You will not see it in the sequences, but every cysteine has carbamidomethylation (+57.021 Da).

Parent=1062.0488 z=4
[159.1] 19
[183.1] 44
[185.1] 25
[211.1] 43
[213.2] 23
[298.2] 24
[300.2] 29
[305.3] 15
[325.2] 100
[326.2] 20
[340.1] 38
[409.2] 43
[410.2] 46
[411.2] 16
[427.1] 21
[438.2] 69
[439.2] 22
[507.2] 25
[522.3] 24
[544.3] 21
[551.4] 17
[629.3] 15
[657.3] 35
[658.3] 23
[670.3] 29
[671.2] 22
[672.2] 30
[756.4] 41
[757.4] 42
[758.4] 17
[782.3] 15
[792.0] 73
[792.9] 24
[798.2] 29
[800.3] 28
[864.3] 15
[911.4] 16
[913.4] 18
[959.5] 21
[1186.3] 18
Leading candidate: LVSPFLVDDNGTTLTLPINIPLESIPLWCDIQYSDGTK 90%
Modifications: only the fixed ones | Chemical formula: C193H302N44O61S | Theoretical neutral mass: 4244.1603 Da | Precursor error: +1.4 ppm | Share of listed intensity explained: 38% | Measured neutral mass: 4244.166 Da | Order taken from the database: L1-V2, P4-F5, D8-I25, P26-W28, C29-D30, G36-K38
Annotated peaks: y(3) 305.3; y(4)^2+ 211.1; y(5) 507.2; y(6) 670.3; y(7) 798.2; y(8) 911.4; y(10) 1186.3; y(13)^2+ 792.0; b(2) 213.2; b(3) 300.2; b(5) 544.3; b(6) 657.3; b(7) 756.4; a(2) 185.1; a(6) 629.3; imm W 159.1

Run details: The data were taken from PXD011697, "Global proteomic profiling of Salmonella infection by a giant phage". The biological material was derived from Salmonella phage SPN3US. Recorded for this sample: material: cells; medium: M9CA medium with glucose. Proteolytic enzyme: trypsin. For these measurements the instrument was Orbitrap Fusion Lumos. Low-resolution MS/MS; allow 0.5 m/z on fragment masses.